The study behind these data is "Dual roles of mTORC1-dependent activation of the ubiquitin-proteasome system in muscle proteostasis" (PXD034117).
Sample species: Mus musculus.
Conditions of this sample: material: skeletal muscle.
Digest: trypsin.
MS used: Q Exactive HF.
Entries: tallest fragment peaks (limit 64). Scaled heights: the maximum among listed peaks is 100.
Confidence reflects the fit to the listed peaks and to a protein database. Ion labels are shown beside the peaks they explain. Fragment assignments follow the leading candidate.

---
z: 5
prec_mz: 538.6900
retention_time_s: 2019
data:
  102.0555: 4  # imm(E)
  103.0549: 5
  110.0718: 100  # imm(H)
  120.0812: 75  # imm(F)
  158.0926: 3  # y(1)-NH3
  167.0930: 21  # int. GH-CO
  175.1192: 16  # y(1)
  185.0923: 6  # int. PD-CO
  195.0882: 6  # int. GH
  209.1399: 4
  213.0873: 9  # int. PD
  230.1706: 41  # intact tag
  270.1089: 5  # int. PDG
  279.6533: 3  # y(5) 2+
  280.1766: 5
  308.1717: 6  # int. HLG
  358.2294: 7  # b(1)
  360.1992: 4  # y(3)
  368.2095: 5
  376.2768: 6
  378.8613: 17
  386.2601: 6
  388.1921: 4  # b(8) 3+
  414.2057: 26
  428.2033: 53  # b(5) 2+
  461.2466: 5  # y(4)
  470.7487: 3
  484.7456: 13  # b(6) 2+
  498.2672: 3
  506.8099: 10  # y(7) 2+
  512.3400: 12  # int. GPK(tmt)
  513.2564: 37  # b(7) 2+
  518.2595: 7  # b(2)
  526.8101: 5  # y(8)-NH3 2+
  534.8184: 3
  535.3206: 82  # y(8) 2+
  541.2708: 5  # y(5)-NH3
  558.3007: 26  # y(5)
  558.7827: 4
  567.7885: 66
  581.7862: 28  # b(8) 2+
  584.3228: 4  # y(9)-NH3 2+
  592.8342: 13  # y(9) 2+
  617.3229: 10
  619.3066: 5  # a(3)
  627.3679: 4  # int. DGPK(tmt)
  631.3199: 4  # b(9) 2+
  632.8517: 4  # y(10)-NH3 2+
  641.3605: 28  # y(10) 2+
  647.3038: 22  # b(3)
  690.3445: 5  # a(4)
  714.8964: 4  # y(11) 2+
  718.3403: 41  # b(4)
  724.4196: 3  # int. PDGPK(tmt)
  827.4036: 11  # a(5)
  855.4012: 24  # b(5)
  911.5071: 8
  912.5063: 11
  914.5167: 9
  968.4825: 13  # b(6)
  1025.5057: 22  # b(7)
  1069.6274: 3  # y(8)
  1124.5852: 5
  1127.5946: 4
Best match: (tmt)-QC(cam)EAHLGHVFPDGPK(tmt)PTGQR
Certainty: secure, 99%
Monoisotopic mass: 2688.3960 Da
Precursor mass error: +6.5 ppm
Explained intensity: 80%
Cleavages seen: 17 of 19
From protein: Methionine-R-sulfoxide reductase B2, mitochondrial (Msrb2, Q78J03)
Residues whose order the peaks leave open: P14-K15, G18-Q19